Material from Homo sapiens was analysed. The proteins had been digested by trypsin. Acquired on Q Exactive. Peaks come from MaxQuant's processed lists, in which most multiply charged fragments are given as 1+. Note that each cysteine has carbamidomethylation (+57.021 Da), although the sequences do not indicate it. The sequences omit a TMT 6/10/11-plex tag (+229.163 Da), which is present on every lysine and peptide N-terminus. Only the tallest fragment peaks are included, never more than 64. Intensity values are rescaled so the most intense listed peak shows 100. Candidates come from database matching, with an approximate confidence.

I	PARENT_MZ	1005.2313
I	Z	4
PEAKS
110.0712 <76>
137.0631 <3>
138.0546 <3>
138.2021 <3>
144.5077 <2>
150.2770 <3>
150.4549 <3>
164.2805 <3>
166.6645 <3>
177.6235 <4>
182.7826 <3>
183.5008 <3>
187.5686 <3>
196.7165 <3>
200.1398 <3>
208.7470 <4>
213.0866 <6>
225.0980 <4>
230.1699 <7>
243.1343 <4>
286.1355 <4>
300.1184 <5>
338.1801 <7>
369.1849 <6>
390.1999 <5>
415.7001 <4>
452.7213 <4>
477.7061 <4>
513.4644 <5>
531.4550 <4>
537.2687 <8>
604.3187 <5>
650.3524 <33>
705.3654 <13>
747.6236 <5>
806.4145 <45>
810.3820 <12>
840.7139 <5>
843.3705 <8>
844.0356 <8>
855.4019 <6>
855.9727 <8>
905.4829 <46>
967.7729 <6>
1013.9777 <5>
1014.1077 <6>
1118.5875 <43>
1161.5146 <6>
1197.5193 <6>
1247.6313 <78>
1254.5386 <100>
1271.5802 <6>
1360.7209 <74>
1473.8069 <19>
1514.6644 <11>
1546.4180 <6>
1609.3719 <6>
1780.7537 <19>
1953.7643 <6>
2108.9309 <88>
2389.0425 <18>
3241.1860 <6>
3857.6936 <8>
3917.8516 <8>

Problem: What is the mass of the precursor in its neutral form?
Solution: 4016.896 Da, obtained as 4 × (m/z − 1.00728).

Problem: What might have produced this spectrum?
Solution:
1) CFICNSQDPYHETLNPDSHLIENVVTTFAPNR	secure

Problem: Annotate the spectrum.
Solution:
ion	m/z
imm(H)	110.0712
internal-DP	213.0866
internal-SH	225.0980
intact tag	230.1699
internal-IE	243.1343
internal-PDS	300.1184
internal-SHL	338.1801
y3-NH3+	369.1849
b1+	390.1999
b2+	537.2687
y5+	604.3187
b3+	650.3524
y6+	705.3654
y7+	806.4145
b4+	810.3820
y8+	905.4829
y10+	1118.5875
y11+	1247.6313
b8+	1254.5386
y12+	1360.7209
y13+	1473.8069
b10+	1514.6644
b12+	1780.7537
b15+	2108.9309

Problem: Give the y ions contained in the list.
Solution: y5, y6, y7, y8, y10, y11, y12 and y13.

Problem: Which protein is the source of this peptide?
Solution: Laminin subunit beta-1 (LAMB1, P07942), residues 76 to 107.